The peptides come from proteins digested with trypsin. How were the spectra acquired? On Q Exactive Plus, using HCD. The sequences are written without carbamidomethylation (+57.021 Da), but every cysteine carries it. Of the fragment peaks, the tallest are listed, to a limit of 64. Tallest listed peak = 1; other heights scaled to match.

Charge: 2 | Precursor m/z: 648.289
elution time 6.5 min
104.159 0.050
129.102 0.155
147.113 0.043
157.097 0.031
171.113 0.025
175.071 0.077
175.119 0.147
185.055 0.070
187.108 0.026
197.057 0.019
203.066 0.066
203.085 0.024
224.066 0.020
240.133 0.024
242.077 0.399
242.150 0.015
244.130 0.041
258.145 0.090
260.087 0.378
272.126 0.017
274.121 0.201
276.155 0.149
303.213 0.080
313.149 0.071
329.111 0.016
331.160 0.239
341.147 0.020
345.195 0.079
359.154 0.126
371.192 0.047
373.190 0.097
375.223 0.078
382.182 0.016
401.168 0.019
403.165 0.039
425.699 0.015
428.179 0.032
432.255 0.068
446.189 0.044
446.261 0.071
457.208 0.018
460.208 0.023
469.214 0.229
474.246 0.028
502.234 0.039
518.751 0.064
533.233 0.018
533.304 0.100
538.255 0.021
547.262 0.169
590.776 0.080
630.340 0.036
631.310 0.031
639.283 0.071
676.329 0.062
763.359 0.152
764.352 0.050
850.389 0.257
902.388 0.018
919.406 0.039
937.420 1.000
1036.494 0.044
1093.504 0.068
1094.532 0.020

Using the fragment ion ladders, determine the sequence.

The precursor at m/z 648.289, charge 2+, has a neutral mass of 1294.563 Da.

In the y series, reading runs from the C-terminus and begins at water plus a proton (19.018):
y1 175.119: +156.101 = R
y2 303.213: +128.094 = K
y3 432.255: +129.042 = E
y5 676.329: +244.074 = a gap that may be D + E, or M(+15.99) + P (this step gives no order)
y6 763.359: +87.030 = S
y7 850.389: +87.030 = S
y8 937.420: +87.031 = S
y9 1036.494: +99.074 = V
y10 1093.504: +57.010 = G
Remainder from the last y ion to MH+: 202.07 = a gap that may be A + M, or D + S (this step gives no order)

Series: b; read from: N-terminus; start: a proton (1.007):
b2 203.066: +202.059 = a gap that may be A + M, or D + S (this step gives no order)
b3 260.087: +57.021 = G
b4 359.154: +99.067 = V
b5 446.189: +87.035 = S

Combined: [202.059]GVSSS[244.074]EKR. These steps give only the mass of each gap.

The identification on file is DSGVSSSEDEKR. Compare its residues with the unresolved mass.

202.059: DS, 202.059 by calculation
244.074: ED, 244.070 by calculation
Total: 1294.564 Da calculated, 1294.563 Da from the precursor.

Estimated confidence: 99%
Peak labels: y(8) (937.420); b(3)-H2O (242.077); b(3) (260.087); y(7) (850.389); a(4) (331.160); y(8)++ (469.214); y(10)++ (547.262); internal-GV-CO (129.102); y(6) (763.359); y(1) (175.119); b(4) (359.154); internal-EK (258.145); y(2) (303.213); y(11)++ (590.776); a(2) (175.071); precursor-H2O++ (639.283); b(2)-H2O (185.055); y(3) (432.255); y(10) (1093.504); b(2) (203.066); y(9)++ (518.751); y(5) (676.329); b(5) (446.189); y(9) (1036.494); internal-SGV (244.130); y(8)-H2O (919.406); b(5)-H2O (428.179); internal-GV (157.097); internal-VS (187.108); internal-EK-H2O (240.133); y(8)-H2O++ (460.208); y(10)-H2O++ (538.255); b(4)-H2O (341.147); y(6)++ (382.182); y(7)++ (425.699)